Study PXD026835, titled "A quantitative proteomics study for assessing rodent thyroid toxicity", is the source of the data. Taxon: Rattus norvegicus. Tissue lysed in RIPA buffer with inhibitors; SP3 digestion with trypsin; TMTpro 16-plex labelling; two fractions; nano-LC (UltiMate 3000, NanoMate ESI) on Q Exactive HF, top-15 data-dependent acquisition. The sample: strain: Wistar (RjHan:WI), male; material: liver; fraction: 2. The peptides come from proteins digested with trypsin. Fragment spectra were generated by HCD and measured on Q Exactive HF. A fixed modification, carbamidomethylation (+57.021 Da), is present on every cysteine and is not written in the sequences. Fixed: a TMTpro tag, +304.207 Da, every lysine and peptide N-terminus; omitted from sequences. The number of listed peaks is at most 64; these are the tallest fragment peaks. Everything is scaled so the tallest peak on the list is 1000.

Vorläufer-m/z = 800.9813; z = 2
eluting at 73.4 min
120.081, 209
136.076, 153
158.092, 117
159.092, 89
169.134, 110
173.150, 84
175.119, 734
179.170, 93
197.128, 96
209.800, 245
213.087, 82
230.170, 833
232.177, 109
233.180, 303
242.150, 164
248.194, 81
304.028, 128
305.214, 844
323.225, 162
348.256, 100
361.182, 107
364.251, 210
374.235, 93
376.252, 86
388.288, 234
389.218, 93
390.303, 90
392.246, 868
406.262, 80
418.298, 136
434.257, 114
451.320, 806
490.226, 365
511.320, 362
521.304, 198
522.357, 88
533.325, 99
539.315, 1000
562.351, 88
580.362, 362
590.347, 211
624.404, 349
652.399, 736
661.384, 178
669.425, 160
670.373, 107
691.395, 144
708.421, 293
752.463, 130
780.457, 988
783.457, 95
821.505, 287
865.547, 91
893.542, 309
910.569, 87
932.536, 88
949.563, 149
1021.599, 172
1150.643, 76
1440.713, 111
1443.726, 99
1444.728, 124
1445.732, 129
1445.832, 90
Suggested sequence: SFIQLQEK
Reliability: 99%
Modified residues: only the fixed ones
Cleavages seen: 7 of 7
Protein's organism: Rattus norvegicus
Measured neutral mass: 1599.948 Da
Fragment matches: {"y1": 451.320, "y2": 580.362, "y3": 708.421, "y4": 821.505, "y5": 949.563, "b1": 392.246, "b2": 539.315, "b3": 652.399, "b4": 780.457, "b5": 893.542, "b6": 1021.599, "b7": 1150.643, "y2-H2O": 562.351, "y3-NH3": 691.395, "y5-NH3": 932.536, "b2-H2O": 521.304, "a1": 364.251, "a2": 511.320, "a3": 624.404, "a4": 752.463, "a5": 865.547, "internal IQ": 242.150, "internal FIQ": 389.218, "imm(F)": 120.081, "cleaved tag": 305.214}
Probably co-isolated: TTYLVLDEADR (2+, m/z 800.43): y1 175.119, y3 361.182, y4 490.226, b3 670.373, b4 783.457